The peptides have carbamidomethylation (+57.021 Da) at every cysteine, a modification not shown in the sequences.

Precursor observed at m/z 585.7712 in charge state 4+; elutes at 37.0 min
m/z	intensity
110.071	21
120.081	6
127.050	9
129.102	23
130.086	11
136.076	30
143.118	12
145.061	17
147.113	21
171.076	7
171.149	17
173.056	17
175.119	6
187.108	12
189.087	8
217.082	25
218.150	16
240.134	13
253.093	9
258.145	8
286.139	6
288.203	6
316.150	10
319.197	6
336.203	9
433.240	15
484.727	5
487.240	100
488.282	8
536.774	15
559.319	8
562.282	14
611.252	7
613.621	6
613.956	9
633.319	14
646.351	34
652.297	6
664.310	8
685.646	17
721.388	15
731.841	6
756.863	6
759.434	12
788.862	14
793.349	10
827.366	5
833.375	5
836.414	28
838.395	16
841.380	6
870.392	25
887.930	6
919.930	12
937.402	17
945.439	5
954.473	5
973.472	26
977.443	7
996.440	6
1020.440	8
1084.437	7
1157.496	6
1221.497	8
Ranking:
#1 DGLTDVYNKIHM[Oxidation]GSCAENTAK [high, 99%]
Elemental formula: C96H154N28O36S2; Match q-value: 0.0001; Neutral mass: 2339.056 Da; Order taken from the database: D1-G2, K9-I10, G13-S14
Fragment matches:
110.071	21	imm. H
120.081	6	?
127.050	9	?
129.102	23	y(1)-H2O
130.086	11	y(1)-NH3
136.076	30	imm. Y
143.118	12	?
145.061	17	a(2)
147.113	21	y(1)
171.076	7	?
171.149	17	?
173.056	17	b(2)
175.119	6	?
187.108	12	?
189.087	8	?
217.082	25	?
218.150	16	y(2)
240.134	13	?
253.093	9	?
258.145	8	a(3)
286.139	6	b(3)
288.203	6	?
316.150	10	internal-TDV
319.197	6	y(3)
336.203	9	?
433.240	15	y(4)
484.727	5	?
487.240	100	?
488.282	8	?
536.774	15	?
559.319	8	?
562.282	14	y(5)
611.252	7	y(11)²⁺
613.621	6	y(16)³⁺
613.956	9	y(16)³⁺ iso1
633.319	14	y(6)
646.351	34	?
652.297	6	?
664.310	8	?
685.646	17	y(18)³⁺
721.388	15	?
731.841	6	y(13)²⁺
756.863	6	y(14)-CH4SO²⁺
759.434	12	?
788.862	14	y(14)²⁺
793.349	10	y(7)
827.366	5	?
833.375	5	?
836.414	28	?
838.395	16	y(15)-CH4SO²⁺
841.380	6	?
870.392	25	y(15)²⁺
887.930	6	y(16)-CH4SO²⁺
919.930	12	y(16)²⁺
937.402	17	y(9)
945.439	5	y(17)-CH4SO²⁺
954.473	5	?
973.472	26	?
977.443	7	y(17)²⁺
996.440	6	?
1020.440	8	y(10)-CH4SO
1084.437	7	y(10)
1157.496	6	y(11)-CH4SO
1221.497	8	y(11)

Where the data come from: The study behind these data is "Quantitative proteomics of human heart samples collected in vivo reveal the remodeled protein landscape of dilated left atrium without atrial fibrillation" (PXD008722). The specimen is from Homo sapiens. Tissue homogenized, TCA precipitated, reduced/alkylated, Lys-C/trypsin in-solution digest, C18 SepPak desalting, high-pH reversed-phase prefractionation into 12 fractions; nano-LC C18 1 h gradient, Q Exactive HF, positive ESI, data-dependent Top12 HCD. Cleavage enzyme: trypsin. Fragmentation type: HCD.